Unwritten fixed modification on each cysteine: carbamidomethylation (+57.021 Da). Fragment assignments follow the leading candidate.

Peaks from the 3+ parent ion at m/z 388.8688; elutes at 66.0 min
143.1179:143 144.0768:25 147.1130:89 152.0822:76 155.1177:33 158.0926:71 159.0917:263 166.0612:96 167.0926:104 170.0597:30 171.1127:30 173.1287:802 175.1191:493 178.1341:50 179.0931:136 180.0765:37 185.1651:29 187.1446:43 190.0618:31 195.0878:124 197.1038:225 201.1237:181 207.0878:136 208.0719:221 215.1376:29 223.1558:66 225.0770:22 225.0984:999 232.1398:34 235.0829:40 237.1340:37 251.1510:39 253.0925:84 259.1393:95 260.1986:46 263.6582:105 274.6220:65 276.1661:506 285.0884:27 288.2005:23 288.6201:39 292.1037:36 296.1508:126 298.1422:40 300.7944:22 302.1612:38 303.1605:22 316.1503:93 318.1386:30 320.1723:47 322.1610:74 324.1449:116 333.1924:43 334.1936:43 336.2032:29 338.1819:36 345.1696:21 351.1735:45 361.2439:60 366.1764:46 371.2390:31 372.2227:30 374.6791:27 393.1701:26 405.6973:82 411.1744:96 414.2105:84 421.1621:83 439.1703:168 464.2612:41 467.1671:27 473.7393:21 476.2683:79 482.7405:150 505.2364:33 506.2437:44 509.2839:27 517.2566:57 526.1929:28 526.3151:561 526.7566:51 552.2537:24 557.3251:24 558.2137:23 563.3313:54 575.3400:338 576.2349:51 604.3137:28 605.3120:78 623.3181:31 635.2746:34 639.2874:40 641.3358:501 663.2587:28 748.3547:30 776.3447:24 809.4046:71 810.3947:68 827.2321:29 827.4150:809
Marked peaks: y_1-NH3 = 158.0926, Imm-W = 159.0917, a_2 = 173.1287, y_1 = 175.1191, internal-IT-CO = 187.1446, internal-SH-CO = 197.1038, b_2 = 201.1237, internal-SH-H2O = 207.0878, internal-IT = 215.1376, internal-HI-CO = 223.1558, internal-SH = 225.0984, internal-HI = 251.1510, internal-DH = 253.0925, y_2-NH3 = 259.1393, y_4++ = 263.6582, y_2 = 276.1661, internal-HW-CO = 296.1508, b_3-H2O = 320.1723, y_7+++ = 322.1610, internal-HW = 324.1449, b_3 = 338.1819, y_8+++ = 351.1735, internal-DHI = 366.1764, y_3-H2O = 371.2390, y_3-NH3 = 372.2227, y_6-NH3++ = 405.6973, internal-SHW = 411.1744, y_6++ = 414.2105, internal-HWD = 439.1703, y_7-H2O++ = 473.7393, y_7++ = 482.7405, y_4-NH3 = 509.2839, y_8-H2O++ = 517.2566, internal-WDHI = 552.2537, internal-HWDH = 576.2349, b_5 = 639.2874, y_5 = 641.3358, a_6 = 748.3547, b_6 = 776.3447, y_6-H2O = 809.4046, y_6-NH3 = 810.3947, y_6 = 827.4150
Putative peptide: LSHWDHITR (prob. 99%)
Calculated monoisotopic mass: 1163.5836 Da
Share of listed intensity explained: 65%
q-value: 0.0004
Species: Rattus norvegicus
Measured neutral mass: 1163.585 Da
Peptide ends: one end was not made by the enzyme

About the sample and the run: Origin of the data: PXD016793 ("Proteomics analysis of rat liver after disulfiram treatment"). The specimen is from Rattus norvegicus. The study asks how long-term dietary disulfiram changes the liver proteome in relation to its anti-obesity effects. Male Sprague-Dawley rats were fed standard diet alone or supplemented with a low or high dose of disulfiram for 12 weeks (8 per group). Livers were analysed by label-free proteomics. The digestion used trypsin. The fragmentation method was HCD, and the measurements were made on Q Exactive.